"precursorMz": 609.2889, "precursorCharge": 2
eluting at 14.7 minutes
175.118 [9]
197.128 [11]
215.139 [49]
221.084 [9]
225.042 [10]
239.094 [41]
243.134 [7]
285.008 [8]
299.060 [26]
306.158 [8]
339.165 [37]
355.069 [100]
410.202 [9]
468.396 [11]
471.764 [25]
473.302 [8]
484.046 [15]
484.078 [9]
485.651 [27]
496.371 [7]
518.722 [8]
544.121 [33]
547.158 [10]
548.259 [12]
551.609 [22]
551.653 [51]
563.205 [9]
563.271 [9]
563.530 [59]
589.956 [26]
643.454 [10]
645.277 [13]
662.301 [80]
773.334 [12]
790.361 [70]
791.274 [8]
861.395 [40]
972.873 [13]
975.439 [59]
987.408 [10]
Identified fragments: 175.118 y1 | 215.139 a2 | 243.134 b2 | 306.158 y2 | 339.165 b3-H2O | 410.202 b4-H2O | 548.259 y4 | 645.277 y5-NH3 | 662.301 y5 | 773.334 y6-NH3 | 790.361 y6 | 861.395 y7 | 975.439 y8
Hits:
  EINAQNNQMR - 99%
Molecular formula: C47H80N18O18S
Calculated monoisotopic mass: 1216.5619 Da
Bonds covered: 7 of 9
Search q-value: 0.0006
Source protein: Uncharacterized protein (SS50377_18315, V6LMQ9)
Species: Spironucleus salmonicida
Measured neutral mass: 1216.563 Da

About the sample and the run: Organism(s): Spironucleus salmonicida. Digested with trypsin. MS instrument: Orbitrap Fusion Lumos.